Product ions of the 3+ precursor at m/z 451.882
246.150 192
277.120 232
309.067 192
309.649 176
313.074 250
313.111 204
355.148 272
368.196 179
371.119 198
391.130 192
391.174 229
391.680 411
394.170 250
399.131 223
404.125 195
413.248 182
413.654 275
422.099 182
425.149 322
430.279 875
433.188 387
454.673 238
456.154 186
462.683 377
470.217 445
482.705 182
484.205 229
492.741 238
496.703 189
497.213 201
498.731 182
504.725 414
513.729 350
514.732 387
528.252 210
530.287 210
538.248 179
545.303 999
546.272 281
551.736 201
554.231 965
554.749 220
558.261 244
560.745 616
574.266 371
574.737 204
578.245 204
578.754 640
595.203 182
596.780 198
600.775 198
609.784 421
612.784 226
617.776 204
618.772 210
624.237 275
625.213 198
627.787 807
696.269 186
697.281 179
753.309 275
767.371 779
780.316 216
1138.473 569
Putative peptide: VVESGDALDAIAR and a calcium ion in place of two protons (+37.947 Da), position not fixed by the fragments [highly likely, 90%]
Protein match: Cell division protein DipM (dipM, A0A0H3C9Q9) | Location: 124-136 | Species: Caulobacter vibrioides | Neutral mass: 1352.624 Da
Fragment ions:
- 413.248: y4-NH3
- 430.279: y4
- 433.188: y8-NH3 2+
- 470.217: y9 2+
- 504.725: y10-H2O 2+
- 513.729: y10 2+
- 545.303: y5
- 578.245: y11 2+
- 618.772: y12-H2O 2+
- 625.213: b6
- 627.787: y12 2+
- 1138.473: y11-NH3

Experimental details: Species of origin: Caulobacter vibrioides NA1000. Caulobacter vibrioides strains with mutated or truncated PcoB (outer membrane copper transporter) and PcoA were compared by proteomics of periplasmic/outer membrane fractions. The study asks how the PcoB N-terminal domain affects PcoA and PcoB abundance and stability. Protease for the digest: trypsin. Spectra from timsTOF Pro.